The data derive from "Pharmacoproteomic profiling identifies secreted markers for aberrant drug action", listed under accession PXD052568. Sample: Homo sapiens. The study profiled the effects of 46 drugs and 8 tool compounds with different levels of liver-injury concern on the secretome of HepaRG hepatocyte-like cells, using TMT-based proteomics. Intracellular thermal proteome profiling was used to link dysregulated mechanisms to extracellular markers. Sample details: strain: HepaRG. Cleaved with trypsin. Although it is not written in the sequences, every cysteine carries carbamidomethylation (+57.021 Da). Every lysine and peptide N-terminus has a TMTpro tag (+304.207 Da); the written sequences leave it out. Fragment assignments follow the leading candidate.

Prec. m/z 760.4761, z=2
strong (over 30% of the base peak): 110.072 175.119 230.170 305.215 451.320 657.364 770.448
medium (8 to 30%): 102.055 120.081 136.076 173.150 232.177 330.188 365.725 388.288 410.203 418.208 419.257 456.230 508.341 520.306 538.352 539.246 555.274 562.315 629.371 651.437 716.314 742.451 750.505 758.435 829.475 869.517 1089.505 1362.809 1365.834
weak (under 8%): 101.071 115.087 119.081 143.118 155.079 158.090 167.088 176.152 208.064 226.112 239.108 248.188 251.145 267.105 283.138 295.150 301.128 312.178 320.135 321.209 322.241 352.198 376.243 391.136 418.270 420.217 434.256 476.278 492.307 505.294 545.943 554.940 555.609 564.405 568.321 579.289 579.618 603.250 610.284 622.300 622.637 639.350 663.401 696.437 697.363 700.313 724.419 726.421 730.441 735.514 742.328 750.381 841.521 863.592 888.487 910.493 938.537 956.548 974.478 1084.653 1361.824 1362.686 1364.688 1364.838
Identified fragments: 451.320 y1 +K, 564.405 y2 +L, 651.437 y3 +S, 750.505 y4 +V, 863.592 y5 +L, 419.257 b1 +N, 520.306 b2 +T, 657.364 b3 +H, 770.448 b4 +L, 869.517 b5 +V, 956.548 b6 +S, 639.350 b3-18, 938.537 b6-18, 492.307 a2, 629.371 a3, 742.451 a4, 841.521 a5, 352.198 internal THL, 110.072 immonium H, 305.215 whole tag
Interpretation: NTHLVSLK
Assignment confidence: 0.99
Modifications: only the fixed ones
Formula: C56[13C]14H120N14[15N]4O18
Explained intensity: 43%
Cleavages seen: 7 of 7
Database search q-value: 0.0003
Species: Homo sapiens
Observed mass: 1518.938 Da